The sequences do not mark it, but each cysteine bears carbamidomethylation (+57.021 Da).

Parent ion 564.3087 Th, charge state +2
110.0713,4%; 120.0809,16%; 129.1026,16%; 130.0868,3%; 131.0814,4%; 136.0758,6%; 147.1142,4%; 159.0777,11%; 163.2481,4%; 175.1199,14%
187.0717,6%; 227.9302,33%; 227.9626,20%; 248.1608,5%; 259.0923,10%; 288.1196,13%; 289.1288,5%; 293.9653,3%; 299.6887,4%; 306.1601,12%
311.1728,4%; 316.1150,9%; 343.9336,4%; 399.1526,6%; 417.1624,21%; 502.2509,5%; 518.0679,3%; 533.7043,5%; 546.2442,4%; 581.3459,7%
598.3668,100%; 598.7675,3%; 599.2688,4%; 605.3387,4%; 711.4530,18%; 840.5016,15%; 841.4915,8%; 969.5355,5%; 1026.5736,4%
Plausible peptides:
1) TGQ(+0.98)EIPVNLR (secure)
Mass error: +4.1 ppm
Species: Mus musculus
Residues the ladder does not order: P6-L9
Fragment ions: {"a2": 131.0814, "b2": 159.0777, "y1": 175.1199, "GQ(+0.98) internal": 187.0717, "Q(+0.98)E internal": 259.0923, "b3": 288.1196, "y5(2+)": 299.6887, "PVN internal": 311.1728, "GQ(+0.98)E internal": 316.1150, "b4-18": 399.1526, "b4": 417.1624, "y5-17": 581.3459, "y5": 598.3668, "y6": 711.4530, "y7": 840.5016, "y8": 969.5355, "y9": 1026.5736}

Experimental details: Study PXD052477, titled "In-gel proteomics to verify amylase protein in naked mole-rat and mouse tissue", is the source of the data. The study's record names Mus musculus and Heterocephalus glaber. Conditions of this sample: extract: in-gel tryptic digest. Proteins were digested with trypsin. MS2 spectra: HCD, acquired on Orbitrap Exploris 480.